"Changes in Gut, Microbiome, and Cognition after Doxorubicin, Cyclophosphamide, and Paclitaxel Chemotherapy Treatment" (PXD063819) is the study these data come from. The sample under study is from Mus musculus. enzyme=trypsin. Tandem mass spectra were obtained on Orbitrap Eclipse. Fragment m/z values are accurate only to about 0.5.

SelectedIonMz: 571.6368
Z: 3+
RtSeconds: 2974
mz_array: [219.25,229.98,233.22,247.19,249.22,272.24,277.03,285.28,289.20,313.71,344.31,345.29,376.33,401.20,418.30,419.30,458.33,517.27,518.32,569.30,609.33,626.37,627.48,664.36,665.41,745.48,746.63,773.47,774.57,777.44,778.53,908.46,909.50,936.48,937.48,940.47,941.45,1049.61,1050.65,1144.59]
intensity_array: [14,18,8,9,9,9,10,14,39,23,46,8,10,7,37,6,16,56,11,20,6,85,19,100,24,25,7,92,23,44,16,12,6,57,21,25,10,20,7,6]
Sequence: (tmt)-NPQGFYLFVEGGR
Est. probability: 99%
Mods: a TMT 6/10/11-plex tag on the N-terminus; Calculated mass: 1711.8885 Da; Precursor error: +0.0 ppm; Cleavages seen: 9 of 12; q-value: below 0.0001; From protein: Alkaline phosphatase (Alpi, F8VPQ6); Protein positions: 322-334; Species: Mus musculus; Residues whose order the peaks leave open: P2-Q3, G11-R13
Assigned peaks:
272.24  y(3)-NH3
285.28  b(3) 2+
289.20  y(3)
313.71  b(4) 2+
344.31  b(1)
401.20  y(4)-NH3
418.30  y(4)
419.30  y(4) 13C
517.27  y(5)
518.32  y(5) 13C
569.30  b(3)
609.33  b(4)-NH3
626.37  b(4)
627.48  b(4) 13C
664.36  y(6)
665.41  y(6) 13C
745.48  a(5)
773.47  b(5)
774.57  b(5) 13C
777.44  y(7)
778.53  y(7) 13C
936.48  b(6)
937.48  b(6) 13C
940.47  y(8)
941.45  y(8) 13C
1049.61  b(7)
1050.65  b(7) 13C
1144.59  y(10)